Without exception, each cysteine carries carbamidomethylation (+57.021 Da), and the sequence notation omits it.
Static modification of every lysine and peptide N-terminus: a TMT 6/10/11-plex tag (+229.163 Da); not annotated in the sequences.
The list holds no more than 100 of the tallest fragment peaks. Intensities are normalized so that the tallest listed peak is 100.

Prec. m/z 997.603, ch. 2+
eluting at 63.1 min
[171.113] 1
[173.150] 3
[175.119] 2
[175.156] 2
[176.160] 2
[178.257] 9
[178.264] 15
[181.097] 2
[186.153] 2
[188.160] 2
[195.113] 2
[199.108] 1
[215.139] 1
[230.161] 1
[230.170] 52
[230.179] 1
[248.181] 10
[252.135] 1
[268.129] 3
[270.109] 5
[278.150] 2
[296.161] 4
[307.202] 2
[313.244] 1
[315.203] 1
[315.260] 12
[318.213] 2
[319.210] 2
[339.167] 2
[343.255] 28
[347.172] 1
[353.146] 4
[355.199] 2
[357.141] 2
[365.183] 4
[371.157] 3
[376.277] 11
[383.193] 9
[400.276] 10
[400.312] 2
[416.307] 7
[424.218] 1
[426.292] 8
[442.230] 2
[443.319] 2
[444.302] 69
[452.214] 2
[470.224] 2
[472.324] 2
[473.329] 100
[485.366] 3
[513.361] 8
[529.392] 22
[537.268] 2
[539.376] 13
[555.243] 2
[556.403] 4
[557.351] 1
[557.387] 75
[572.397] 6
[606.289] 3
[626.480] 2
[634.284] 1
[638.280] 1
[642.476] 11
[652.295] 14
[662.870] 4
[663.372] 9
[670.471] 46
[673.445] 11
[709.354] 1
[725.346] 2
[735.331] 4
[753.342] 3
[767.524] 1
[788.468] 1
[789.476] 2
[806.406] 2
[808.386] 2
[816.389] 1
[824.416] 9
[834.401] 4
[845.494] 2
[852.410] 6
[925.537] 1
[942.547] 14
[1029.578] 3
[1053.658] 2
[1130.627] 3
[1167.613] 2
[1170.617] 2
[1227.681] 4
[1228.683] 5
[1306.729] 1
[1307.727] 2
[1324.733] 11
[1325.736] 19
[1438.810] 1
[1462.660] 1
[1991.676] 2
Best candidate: LTLLPPTSPGDTVPK
Assignment confidence: high
Competing matches: -
Bond coverage: 14 of 14 | Measured neutral mass: 1993.191 Da | Order taken from the database: none
Fragment assignments: 376.277 is y(1) | 473.329 is y(2) | 572.397 is y(3) | 673.445 is y(4) | 788.468 is y(5) | 845.494 is y(6) | 942.547 is y(7) | 1029.578 is y(8) | 1130.627 is y(9) | 1227.681 is y(10) | 1324.733 is y(11) | 662.870 is y(11)++ | 343.255 is b(1) | 444.302 is b(2) | 557.387 is b(3) | 670.471 is b(4) | 767.524 is b(5) | 1306.729 is y(11)-H2O | 426.292 is b(2)-H2O | 539.376 is b(3)-H2O | 315.260 is a(1) | 416.307 is a(2) | 529.392 is a(3) | 642.476 is a(4) | 171.113 is int(PT-CO) | 181.097 is int(PT-H2O) | 195.113 is int(PP) | 199.108 is int(PT) | 215.139 is int(TL) | 270.109 is int(PGD) | 278.150 is int(PPT-H2O) | 296.161 is int(PPT) | 357.141 is int(SPGD) | 371.157 is int(PGDT) | 383.193 is int(PPTS) | 470.224 is int(PGDTV) | 537.268 is int(PPTSPG) | 555.243 is int(PTSPGD) | 230.170 is intact tag | 1228.683 is y(10) M+1

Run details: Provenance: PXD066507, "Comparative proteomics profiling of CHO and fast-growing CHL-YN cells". Species: Cricetulus griseus. The study compares the proteomes of antibody-producing Chinese hamster lung (CHL-YN) cells, antibody-producing CHO-K1 cells and Chinese hamster lung tissue. The aim is to find which features of the fast-growing CHL-YN host come from the tissue and which are unique to the cell line. Biological triplicates of each group were TMT10plex-labelled, pooled and fractionated into 24 fractions, so each run holds all groups. The sample: tmt channels: CHO-K1-IgG cells, CHL-YN-IgG cells, lung tissue (triplicates); fraction: 24. The digesting enzyme was trypsin. Peptides were fragmented with HCD and the spectra were recorded on Orbitrap Fusion Lumos.